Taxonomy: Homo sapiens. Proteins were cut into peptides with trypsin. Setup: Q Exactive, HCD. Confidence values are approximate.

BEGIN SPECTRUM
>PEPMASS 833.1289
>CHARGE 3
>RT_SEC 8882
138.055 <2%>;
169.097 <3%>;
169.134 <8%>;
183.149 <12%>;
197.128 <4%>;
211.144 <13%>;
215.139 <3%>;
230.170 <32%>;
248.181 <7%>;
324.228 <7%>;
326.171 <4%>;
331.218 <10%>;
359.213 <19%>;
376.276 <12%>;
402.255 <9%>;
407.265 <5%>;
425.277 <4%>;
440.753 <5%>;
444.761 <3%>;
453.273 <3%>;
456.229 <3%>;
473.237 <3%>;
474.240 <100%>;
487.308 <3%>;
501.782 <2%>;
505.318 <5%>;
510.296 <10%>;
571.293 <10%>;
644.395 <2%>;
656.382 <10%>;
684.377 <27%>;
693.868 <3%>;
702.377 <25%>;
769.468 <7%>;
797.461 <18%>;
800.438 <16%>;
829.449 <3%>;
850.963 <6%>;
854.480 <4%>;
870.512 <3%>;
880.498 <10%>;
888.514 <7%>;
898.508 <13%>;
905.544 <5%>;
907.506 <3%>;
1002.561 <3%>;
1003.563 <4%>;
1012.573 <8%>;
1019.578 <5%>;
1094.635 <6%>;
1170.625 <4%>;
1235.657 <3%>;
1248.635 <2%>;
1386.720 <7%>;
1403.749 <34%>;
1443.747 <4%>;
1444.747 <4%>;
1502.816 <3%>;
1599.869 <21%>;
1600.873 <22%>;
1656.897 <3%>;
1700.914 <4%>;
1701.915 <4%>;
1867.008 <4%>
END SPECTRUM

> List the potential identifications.
(+229.16)-EDPLLTPVPASENPFREK(+229.16) 0.99

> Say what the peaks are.
376.276  y1
505.318  y2
905.544  y5
453.273  y5 2+
1019.578  y6
510.296  y6 2+
1235.657  y8
1403.749  y10
702.377  y10 2+
1502.816  y11
1599.869  y12
800.438  y12 2+
1700.914  y13
850.963  y13 2+
907.506  y14 2+
1012.573  y16 2+
359.213  b1
474.240  b2
571.293  b3
684.377  b4
797.461  b5
898.508  b6
1094.635  b8
487.308  y2-H2O
644.395  y3-NH3
888.514  y5-NH3
444.761  y5-NH3 2+
1002.561  y6-NH3
501.782  y6-NH3 2+
1386.720  y10-NH3
693.868  y10-NH3 2+
1003.563  y16-H2O 2+
456.229  b2-H2O
880.498  b6-H2O
656.382  a4
769.468  a5
870.512  a6
169.097  PA internal
169.134  PV-CO internal
183.149  PL-CO internal
197.128  PV internal
211.144  PL internal
215.139  LT internal
324.228  PLL internal
326.171  DPL internal
425.277  PLLT internal
230.170  whole tag
1600.873  y12 iso1
1701.915  y13 iso1

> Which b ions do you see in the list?
b1, b2, b3, b4, b5, b6 and b8.